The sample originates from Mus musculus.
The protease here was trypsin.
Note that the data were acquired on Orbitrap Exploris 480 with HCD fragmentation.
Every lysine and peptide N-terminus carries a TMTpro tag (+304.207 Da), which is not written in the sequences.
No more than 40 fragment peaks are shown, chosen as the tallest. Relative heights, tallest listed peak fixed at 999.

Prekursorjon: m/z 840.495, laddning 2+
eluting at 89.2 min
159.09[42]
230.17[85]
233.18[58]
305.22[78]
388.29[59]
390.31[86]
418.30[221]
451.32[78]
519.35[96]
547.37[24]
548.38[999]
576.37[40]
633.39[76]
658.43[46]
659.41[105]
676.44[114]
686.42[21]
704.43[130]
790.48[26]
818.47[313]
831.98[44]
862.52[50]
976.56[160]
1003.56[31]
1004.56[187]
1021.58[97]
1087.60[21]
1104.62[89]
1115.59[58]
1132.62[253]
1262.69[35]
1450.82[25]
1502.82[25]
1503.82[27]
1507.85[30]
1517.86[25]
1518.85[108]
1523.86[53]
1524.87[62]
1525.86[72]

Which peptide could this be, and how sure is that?
LTGGANWQPK, almost certain, 99%

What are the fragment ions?
  159.09 immonium W
  305.22 tag ion
  390.31 a1
  418.30 b1
  451.32 y1
  519.35 b2
  548.38 y2
  576.37 b3
  633.39 b4
  658.43 y3-18
  659.41 y3-17
  676.44 y3
  686.42 b5-18
  704.43 b5
  790.48 a6
  818.47 b6
  831.98 prec-17(2+)
  862.52 y4
  976.56 y5
  1004.56 b7
  1087.60 y7-17
  1104.62 y7
  1115.59 b8-17
  1132.62 b8
  1262.69 y9

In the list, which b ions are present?
b1, b2, b3, b4, b5, b6, b7 and b8.

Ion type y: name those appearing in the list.
y1, y2, y3, y4, y5, y7 and y9.